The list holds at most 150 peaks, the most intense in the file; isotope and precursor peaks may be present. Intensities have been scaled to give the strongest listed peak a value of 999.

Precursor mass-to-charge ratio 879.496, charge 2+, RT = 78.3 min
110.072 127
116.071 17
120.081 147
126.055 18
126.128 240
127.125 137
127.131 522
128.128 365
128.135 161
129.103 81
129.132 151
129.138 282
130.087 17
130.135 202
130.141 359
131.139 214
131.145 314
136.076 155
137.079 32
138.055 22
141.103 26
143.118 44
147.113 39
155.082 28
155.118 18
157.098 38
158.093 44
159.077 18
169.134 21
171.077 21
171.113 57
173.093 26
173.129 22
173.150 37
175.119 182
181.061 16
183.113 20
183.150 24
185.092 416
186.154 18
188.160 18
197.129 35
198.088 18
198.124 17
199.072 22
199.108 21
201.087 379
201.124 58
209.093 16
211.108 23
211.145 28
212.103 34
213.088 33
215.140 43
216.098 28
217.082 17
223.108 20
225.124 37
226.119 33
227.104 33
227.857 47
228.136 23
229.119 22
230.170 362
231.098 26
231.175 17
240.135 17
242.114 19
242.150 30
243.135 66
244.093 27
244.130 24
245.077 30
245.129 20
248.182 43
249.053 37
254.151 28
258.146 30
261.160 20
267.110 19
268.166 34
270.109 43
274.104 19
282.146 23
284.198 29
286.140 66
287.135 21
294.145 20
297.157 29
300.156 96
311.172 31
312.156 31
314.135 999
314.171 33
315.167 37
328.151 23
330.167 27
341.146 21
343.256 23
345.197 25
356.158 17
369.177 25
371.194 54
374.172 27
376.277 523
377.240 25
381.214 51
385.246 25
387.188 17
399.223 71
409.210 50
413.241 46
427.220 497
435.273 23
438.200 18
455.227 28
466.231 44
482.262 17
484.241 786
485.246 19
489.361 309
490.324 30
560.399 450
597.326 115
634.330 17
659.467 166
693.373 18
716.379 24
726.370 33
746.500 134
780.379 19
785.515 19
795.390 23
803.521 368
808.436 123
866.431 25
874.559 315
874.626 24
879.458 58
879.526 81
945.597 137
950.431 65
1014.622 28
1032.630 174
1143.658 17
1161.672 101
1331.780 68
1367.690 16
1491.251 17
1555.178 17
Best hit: [+42.0106]-AAELGLESAAGSVAIK[+229.1629] (confidence 99%)
Molecular formula: C74[13C]4H133N18[15N]O26
Explained intensity: 79%
Bonds covered: 14 of 15
Organism: Drosophila melanogaster
Residues the ladder does not order: A1-A2
Annotated peaks: y1 = 376.28, y2 = 489.36, y3 = 560.40, y4 = 659.47, y5 = 746.50, y6 = 803.52, y7 = 874.56, y8 = 945.60, y9 = 1032.63, y10 = 1161.67, y12 = 1331.78, b2 = 185.09, b3 = 314.14, b4 = 427.22, b5 = 484.24, b6 = 597.33, b7 = 726.37, y6-H2O = 785.52, y9-H2O = 1014.62, y10-H2O = 1143.66, b4-H2O = 409.21, b5-H2O = 466.23, b8-H2O = 795.39, b9-H2O = 866.43, a2 = 157.10, a3 = 286.14, a4 = 399.22, LG-CO internal = 143.12, SA internal = 159.08, LG internal = 171.11, AE-CO internal = 173.09, AGS-H2O internal = 198.09, ES-H2O internal = 199.07, AE internal = 201.09, EL-CO internal = 215.14, AGS internal = 216.10, ES internal = 217.08, EL-H2O internal = 225.12, GSV-H2O internal = 226.12, SVA-H2O internal = 240.14, EL internal = 243.14, GSV internal = 244.13, SVA internal = 258.15, ELG-H2O internal = 282.15, LGL internal = 284.20, SAAG internal = 287.14, ELG internal = 300.16, LES-H2O internal = 312.16, AEL internal = 314.17, AGSV internal = 315.17, LES internal = 330.17, AELG internal = 371.19, GLES internal = 387.19, ELGL internal = 413.24, cleaved tag = 230.17, reporter = 126.13, reporter = 127.13, reporter = 127.13, reporter = 128.13, reporter = 128.14, reporter = 129.13, reporter = 129.14, reporter = 130.14, reporter = 130.14, reporter = 131.14, reporter = 131.15, cleaved tag 13C = 231.18, b5 13C = 485.25

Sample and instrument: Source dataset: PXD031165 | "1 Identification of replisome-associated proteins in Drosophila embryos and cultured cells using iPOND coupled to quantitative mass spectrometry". Sample species: Drosophila melanogaster. The sample: extract: iPOND streptavidin pull-down of EdU-labelled nascent chromatin; multiplexed conditions: EdU pulse and thymidine chase replicates. Proteolysis: trypsin. Peptide fragmentation: HCD.